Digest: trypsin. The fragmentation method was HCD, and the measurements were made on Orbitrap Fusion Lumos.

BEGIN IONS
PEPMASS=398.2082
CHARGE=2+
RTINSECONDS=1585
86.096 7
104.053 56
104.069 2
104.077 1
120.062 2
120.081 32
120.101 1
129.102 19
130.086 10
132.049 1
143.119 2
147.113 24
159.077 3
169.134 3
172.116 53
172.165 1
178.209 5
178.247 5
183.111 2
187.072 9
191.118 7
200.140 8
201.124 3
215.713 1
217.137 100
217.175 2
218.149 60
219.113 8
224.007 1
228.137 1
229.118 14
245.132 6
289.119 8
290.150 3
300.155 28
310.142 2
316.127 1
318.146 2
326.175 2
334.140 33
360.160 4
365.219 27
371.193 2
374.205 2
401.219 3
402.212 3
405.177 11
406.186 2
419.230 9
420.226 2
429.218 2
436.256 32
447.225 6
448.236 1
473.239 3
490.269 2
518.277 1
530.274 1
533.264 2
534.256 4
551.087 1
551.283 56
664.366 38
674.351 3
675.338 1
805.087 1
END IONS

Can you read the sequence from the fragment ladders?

In neutral form, the 2+ precursor at m/z 398.2082 has a mass of 794.402 Da.

y ions, from the C-terminus, starting at water plus a proton (19.018):
y1 147.113: +128.095 = K
y2 218.149: +71.036 = A
y3 365.219: +147.070 = F
y4 436.256: +71.037 = A
y5 551.283: +115.027 = D
y6 664.366: +113.083 = L/I
What is left from the last y ion to MH+: 131.04 = M

b ions read from the N-terminal end; the starting point is a proton (1.007):
b2 245.132: +244.125 = tentatively F + P, or L/I + M, order unknown
b3 360.160: +115.028 = D

Matched to MLDAFAK, 794.400 Da calc. The masses do not tell L from I, so that choice is not read from the ladders.

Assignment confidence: 99%
Peak labels:
| m/z | ion |
|---|---|
| 86.096 | imm L/I |
| 104.053 | imm M |
| 120.081 | imm F |
| 129.102 | y1-H2O |
| 130.086 | y1-NH3 |
| 147.113 | y1 |
| 159.077 | int. DA-CO |
| 187.072 | int. DA |
| 191.118 | int. AF-CO |
| 200.140 | y2-H2O |
| 201.124 | y2-NH3 |
| 217.137 | a2 |
| 218.149 | y2 |
| 219.113 | int. AF |
| 229.118 | int. LD |
| 245.132 | b2 |
| 290.150 | int. AFA |
| 300.155 | int. LDA |
| 334.140 | int. DAF |
| 360.160 | b3 |
| 365.219 | y3 |
| 405.177 | int. DAFA |
| 419.230 | y4-NH3 |
| 436.256 | y4 |
| 447.225 | int. LDAF |
| 534.256 | y5-NH3 |
| 551.283 | y5 |
| 664.366 | y6 |